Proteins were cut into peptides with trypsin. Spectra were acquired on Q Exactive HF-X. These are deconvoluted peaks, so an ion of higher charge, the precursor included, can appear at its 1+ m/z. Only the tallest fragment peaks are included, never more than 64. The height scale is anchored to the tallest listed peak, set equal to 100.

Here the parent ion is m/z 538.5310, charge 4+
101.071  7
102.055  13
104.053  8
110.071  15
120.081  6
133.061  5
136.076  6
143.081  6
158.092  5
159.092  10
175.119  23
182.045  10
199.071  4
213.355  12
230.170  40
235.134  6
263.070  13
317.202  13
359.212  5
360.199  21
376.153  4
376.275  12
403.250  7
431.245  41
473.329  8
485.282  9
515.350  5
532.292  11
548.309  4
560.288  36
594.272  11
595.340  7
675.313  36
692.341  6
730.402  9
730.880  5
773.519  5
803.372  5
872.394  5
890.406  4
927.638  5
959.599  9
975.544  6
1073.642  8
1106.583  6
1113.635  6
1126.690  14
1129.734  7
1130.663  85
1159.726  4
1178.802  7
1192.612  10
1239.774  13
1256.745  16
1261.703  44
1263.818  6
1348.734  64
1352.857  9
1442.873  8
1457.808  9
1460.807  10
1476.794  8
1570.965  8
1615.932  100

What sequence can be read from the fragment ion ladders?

The uncharged mass of the precursor at m/z 538.5310 (4+) is 2150.095 Da.

y ions in order from the C-terminus, measured from water plus a proton (19.018):
y1 175.119: +156.101 = R
y? 773.519: +598.400 = a gap, not read here
y? 959.599: +186.080 = W
y? 1073.642: +114.043 = N
y? 1130.663: +57.021 = G
y? 1261.703: +131.040 = M
y? 1348.734: +87.031 = S
y? 1476.794: +128.060 = Q
Gap between the last y ion and the whole peptide (MH+): 674.31 = a gap, not read here

The b ions, taken from the N-terminus, build up from a proton (1.007):
b1 317.202: +316.195 = S with the terminal +229.16
b2 431.245: +114.043 = N
b3 560.288: +129.043 = E
b4 675.313: +115.025 = D
b5 803.372: +128.059 = Q
b6 890.406: +87.034 = S

So far the sequence reads (tmt)-SNEDQSMGNW(598.400 Da)R, with masses in place of the unread parts.

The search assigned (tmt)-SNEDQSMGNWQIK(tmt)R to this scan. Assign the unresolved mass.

Gap 598.400 -> QIK(tmt) (598.401)
Calculated mass 2150.094 Da; observed 2150.095 Da.

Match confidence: 99%
Annotated peaks: y1+ +R (175.12) | y4+ +QIK(tmt) (773.52) | y5+ +W (959.60) | y6+ +N (1073.64) | y7+ +G (1130.66) | y8+ +M (1261.70) | y9+ +S (1348.73) | y10+ +Q (1476.79) | b1+ +(tmt)-S (317.20) | b2+ +N (431.25) | b3+ +E (560.29) | b4+ +D (675.31) | b5+ +Q (803.37) | b6+ +S (890.41) | y1-NH3+ (158.09) | y2-NH3+ (515.35) | y7-NH3+ (1113.64) | b6-H2O+ (872.39) | a2+ (403.25) | a3+ (532.29) | imm(Q) (101.07) | imm(E) (102.06) | imm(M) (104.05) | imm(W) (159.09) | tag ion (230.17)